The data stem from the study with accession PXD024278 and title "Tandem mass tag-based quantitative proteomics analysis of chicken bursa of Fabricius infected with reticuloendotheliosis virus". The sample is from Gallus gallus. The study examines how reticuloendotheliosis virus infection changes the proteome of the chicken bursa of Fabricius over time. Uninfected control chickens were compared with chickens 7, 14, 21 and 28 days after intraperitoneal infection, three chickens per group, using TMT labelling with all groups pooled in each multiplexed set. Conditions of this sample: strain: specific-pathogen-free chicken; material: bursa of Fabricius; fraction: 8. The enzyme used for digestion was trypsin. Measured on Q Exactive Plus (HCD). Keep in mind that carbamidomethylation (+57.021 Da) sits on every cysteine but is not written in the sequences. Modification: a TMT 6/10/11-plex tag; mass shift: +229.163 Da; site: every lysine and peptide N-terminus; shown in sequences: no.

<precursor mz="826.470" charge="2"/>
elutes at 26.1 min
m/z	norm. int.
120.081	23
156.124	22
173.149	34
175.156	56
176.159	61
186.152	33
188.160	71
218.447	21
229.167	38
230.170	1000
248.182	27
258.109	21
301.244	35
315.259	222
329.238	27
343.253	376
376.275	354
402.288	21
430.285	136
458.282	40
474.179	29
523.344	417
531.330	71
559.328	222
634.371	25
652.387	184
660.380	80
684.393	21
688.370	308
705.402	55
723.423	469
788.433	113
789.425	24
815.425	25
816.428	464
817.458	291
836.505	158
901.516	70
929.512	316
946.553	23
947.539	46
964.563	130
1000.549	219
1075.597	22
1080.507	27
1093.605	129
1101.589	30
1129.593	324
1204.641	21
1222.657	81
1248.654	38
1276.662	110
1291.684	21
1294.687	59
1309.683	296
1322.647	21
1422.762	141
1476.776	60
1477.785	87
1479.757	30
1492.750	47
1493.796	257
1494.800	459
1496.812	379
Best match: LSEEQIAEFK
ID confidence: confident
Elemental formula: C69[13C]8H124N14[15N]2O23
Residues whose order the peaks leave open: none
Peaks accounted for: intact tag at 230.170, y4 at 723.423, b5 at 816.428, y2 at 523.344, b1 at 343.253, y1 at 376.275, b8 at 1129.593, b6 at 929.512, b4 at 688.370, y9 at 1309.683, precursor-H2O²⁺ at 817.458, a1 at 315.259, b3 at 559.328, b7 at 1000.549, y3 at 652.387, y5 at 836.505, b2 at 430.285, y6 at 964.563, y7 at 1093.605, a5 at 788.433, b9 at 1276.662, y8 at 1222.657, a3 at 531.330, a6 at 901.516, y6-NH3 at 947.539, internal-SEEQ at 474.179, y3-H2O at 634.371, imm F at 120.081, y6-H2O at 946.553, y7-H2O at 1075.597, y8-H2O at 1204.641, a2 at 402.288, internal-EQ at 258.109